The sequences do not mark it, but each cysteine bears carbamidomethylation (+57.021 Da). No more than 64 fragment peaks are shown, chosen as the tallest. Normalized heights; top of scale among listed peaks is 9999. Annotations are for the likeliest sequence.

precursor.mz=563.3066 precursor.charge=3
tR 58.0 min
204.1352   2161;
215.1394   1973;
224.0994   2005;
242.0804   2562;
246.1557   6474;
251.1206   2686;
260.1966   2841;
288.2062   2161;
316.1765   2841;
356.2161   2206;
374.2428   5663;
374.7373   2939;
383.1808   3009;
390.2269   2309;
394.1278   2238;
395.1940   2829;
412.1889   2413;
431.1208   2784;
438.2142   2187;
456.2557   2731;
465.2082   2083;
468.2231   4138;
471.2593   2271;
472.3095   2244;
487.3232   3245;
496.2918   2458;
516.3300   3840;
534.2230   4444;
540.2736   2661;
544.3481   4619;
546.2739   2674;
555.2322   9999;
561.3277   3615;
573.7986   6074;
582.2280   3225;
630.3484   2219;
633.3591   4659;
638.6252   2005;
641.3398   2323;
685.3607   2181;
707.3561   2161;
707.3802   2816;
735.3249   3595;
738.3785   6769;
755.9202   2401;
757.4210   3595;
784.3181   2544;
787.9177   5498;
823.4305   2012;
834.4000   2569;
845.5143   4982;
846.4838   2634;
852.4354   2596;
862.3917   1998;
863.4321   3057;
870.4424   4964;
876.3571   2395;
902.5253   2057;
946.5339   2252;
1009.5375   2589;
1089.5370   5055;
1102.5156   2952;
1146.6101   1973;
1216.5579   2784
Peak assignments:
y2	260.1966
y3	374.2428
y4	487.3232
y9²⁺	573.7986
y10²⁺	630.3484
y12²⁺	738.3785
y13-CH4SO²⁺	755.9202
y13²⁺	787.9177
y8	1009.5375
y9	1146.6101
Possible peptides: {"LVDTIHFM[+15.9949]DILNLK": "99%"}
PTMs: oxidation on M8
Elemental formula: C77H126N18O22S
Calculated monoisotopic mass: 1686.9015 Da
Mass error: -2.1 ppm
Matched intensity: 19%
Cleavages seen: 8 of 13
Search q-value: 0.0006
Neutral mass: 1686.898 Da
Order not fixed by the main ion series: D3-T4, F7-I10, L13-K14

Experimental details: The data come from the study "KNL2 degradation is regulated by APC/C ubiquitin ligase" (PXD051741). The material is from Arabidopsis thaliana. Sample details: extract: IgG bead affinity purification, in-gel tryptic digest. Digest: trypsin. Instrument used: maXis.